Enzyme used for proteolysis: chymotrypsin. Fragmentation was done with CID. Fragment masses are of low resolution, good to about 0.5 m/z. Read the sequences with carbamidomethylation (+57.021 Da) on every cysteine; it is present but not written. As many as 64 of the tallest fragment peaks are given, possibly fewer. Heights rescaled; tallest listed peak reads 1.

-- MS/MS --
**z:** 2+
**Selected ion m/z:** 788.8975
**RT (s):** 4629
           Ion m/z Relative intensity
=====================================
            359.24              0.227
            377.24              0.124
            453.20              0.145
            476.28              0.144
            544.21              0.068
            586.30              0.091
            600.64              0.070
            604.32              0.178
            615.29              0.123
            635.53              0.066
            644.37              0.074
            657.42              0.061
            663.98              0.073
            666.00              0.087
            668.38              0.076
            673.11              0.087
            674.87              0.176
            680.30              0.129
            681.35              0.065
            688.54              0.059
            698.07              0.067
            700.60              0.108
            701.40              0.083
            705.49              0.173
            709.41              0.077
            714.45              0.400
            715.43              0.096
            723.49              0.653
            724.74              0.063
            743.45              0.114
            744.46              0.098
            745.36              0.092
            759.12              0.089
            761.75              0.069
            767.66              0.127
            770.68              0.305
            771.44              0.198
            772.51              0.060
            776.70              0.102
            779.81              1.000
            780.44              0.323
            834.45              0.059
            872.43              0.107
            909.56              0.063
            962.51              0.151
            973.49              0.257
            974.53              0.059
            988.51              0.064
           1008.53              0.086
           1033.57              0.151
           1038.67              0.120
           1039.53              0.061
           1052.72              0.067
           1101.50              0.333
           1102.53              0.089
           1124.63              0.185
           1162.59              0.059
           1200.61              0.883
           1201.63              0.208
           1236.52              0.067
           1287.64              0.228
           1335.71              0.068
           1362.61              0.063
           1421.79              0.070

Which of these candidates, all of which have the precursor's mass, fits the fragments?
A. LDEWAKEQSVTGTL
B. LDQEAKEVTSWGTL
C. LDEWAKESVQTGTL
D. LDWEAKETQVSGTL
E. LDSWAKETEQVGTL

D, that is, LDWEAKETQVSGTL. Compare the matched b and y ions: 13 for A, 8 for B, 13 for C, 21 for D and 6 for E.

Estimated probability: 99%
Peaks accounted for: 377.24 -> y(4), 476.28 -> y(5), 604.32 -> y(6), 705.49 -> y(7), 834.45 -> y(8), 962.51 -> y(9), 1033.57 -> y(10), 1162.59 -> y(11), 674.87 -> y(12)++, 544.21 -> b(4), 615.29 -> b(5), 743.45 -> b(6), 872.43 -> b(7), 973.49 -> b(8), 1101.50 -> b(9), 1200.61 -> b(10), 1287.64 -> b(11), 644.37 -> b(11)++, 359.24 -> y(4)-H2O, 586.30 -> y(6)-H2O, 666.00 -> y(12)-H2O++, 723.49 -> b(13)++ or y(13)-H2O++, 779.81 -> prec-H2O++, 974.53 -> b(8) iso1, 1102.53 -> b(9) iso1, 1201.63 -> b(10) iso1